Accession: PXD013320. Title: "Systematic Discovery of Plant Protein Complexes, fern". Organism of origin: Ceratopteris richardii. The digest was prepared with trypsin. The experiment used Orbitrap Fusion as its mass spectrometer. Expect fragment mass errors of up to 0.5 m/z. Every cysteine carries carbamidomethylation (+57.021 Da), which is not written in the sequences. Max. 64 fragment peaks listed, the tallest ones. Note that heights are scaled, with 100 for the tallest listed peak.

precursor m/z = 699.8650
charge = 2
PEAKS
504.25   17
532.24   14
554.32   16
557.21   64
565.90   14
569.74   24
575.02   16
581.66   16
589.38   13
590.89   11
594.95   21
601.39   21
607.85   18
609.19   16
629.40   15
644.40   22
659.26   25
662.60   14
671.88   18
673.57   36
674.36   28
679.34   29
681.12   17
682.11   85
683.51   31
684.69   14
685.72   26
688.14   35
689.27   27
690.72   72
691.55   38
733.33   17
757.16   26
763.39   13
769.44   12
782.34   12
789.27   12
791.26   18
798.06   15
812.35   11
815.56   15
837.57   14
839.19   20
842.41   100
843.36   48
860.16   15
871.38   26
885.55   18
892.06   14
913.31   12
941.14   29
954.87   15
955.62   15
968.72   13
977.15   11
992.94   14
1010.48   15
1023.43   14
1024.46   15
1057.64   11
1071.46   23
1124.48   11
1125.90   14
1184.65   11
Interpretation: TNLDLPQDLDVR
Match probability: 0.90
Mods: none
Molecular formula: C59H99N17O22
Theoretical neutral mass: 1397.7151 Da
Share of listed intensity explained: 23%
Protein: Uncharacterized protein (KP509_07G008500, A0A8T2U9P8)
Protein's organism: Ceratopteris richardii
Neutral mass: 1397.715 Da
Matched peaks: y7 = 842.41 | y8 = 955.62 | b5 = 557.21 | b7 = 782.34 | b9 = 1010.48 | prec-H2O++ = 690.72 | y7 iso1 = 843.36